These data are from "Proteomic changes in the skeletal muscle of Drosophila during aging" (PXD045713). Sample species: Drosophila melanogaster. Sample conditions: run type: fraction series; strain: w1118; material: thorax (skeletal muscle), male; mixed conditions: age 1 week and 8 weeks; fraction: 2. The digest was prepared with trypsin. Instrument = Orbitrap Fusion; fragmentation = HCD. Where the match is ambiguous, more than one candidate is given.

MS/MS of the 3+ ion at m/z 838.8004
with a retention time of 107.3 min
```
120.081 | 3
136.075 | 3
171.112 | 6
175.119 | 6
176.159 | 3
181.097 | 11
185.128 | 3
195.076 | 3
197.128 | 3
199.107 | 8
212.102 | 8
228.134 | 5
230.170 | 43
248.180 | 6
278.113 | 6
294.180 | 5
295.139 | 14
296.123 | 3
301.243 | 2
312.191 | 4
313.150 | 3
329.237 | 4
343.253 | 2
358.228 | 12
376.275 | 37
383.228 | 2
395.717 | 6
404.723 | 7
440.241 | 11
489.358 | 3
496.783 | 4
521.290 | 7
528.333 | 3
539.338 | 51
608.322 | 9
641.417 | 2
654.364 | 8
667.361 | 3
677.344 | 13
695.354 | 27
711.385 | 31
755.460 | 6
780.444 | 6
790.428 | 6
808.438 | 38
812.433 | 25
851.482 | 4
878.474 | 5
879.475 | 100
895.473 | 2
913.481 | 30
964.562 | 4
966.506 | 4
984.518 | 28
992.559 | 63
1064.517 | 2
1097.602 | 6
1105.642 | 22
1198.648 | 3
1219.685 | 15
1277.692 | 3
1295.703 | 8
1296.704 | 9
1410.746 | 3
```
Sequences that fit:
  [+229.1629]-QYSSLALINPTIATTGDYK[+229.1629]	99%
Modifications: a TMT 6/10/11-plex tag on the N-terminus and a TMT 6/10/11-plex tag on K19; Chemical formula: C108[13C]8H186N24[15N]2O35; Explained intensity: 88%; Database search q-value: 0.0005; Taxon: Drosophila melanogaster; Neutral mass: 2513.379 Da; Order not shown by the fragments: none
Ion assignments:
879.475,b6
992.559,b7
539.338,y2
230.170,cleaved tag
808.438,b5
376.275,y1
711.385,y4
913.481,y6
984.518,y7
695.354,b4
812.433,y5
1105.642,b8
1219.685,b9
295.139,internal NPT-H2O
677.344,b4-H2O
358.228,b1
181.097,internal PT-H2O
1296.704,y10 isotope
608.322,b3
654.364,y3
199.107,internal PT
1295.703,y10
212.102,internal NP
521.290,b2
780.444,a5
1097.602,y8
790.428,b5-H2O
171.112,internal PT-CO
228.134,internal IN
294.180,internal PTI-H2O
966.506,y7-H2O
312.191,internal PTI
851.482,a6
964.562,a7
1198.648,y9
136.075,imm. Y
313.150,internal NPT
1277.692,y10-H2O
667.361,a4
185.128,internal LA
895.473,y6-H2O
383.228,internal PTIA